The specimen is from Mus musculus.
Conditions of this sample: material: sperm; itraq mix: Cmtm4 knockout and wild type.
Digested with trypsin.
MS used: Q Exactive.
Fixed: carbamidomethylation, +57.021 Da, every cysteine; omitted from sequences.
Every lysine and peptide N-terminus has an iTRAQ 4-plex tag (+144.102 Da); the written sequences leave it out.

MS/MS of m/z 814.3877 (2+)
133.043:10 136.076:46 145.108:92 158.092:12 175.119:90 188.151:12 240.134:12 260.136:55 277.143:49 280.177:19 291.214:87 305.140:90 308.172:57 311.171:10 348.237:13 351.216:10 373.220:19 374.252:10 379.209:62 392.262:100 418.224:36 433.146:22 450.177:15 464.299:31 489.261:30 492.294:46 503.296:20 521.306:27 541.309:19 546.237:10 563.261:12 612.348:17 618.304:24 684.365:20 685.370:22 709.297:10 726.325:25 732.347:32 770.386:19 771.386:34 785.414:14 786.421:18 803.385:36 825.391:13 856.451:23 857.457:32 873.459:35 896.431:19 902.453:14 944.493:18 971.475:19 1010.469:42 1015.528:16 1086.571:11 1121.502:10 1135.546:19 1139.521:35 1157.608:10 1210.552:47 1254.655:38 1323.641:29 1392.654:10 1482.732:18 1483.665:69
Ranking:
* CLAENAVYLCDR, probability 99%
Modified residues: only the fixed ones | Explained intensity: 44% | Bond coverage: 10 of 11 | Source protein: Ubiquitin carboxyl-terminal hydrolase 9X (Usp9x, P70398) | Species: Mus musculus | Precursor neutral mass: 1626.761 Da | Order not shown by the fragments: C10-D11
Ions assigned:
m/z 133.043: imm C(cam)
m/z 136.076: imm Y
m/z 145.108: tag ion
m/z 158.092: y(1)-NH3
m/z 175.119: y(1)
m/z 277.143: a(1)
m/z 305.140: b(1)
m/z 418.224: b(2)
m/z 433.146: y(3)-NH3
m/z 450.177: y(3)
m/z 489.261: b(3)
m/z 546.237: y(4)-NH3
m/z 563.261: y(4)
m/z 618.304: b(4)
m/z 709.297: y(5)-NH3
m/z 726.325: y(5)
m/z 732.347: b(5)
m/z 803.385: b(6)
m/z 825.391: y(6)
m/z 896.431: y(7)
m/z 902.453: b(7)
m/z 1010.469: y(8)
m/z 1121.502: y(9)-H2O
m/z 1139.521: y(9)
m/z 1210.552: y(10)
m/z 1323.641: y(11)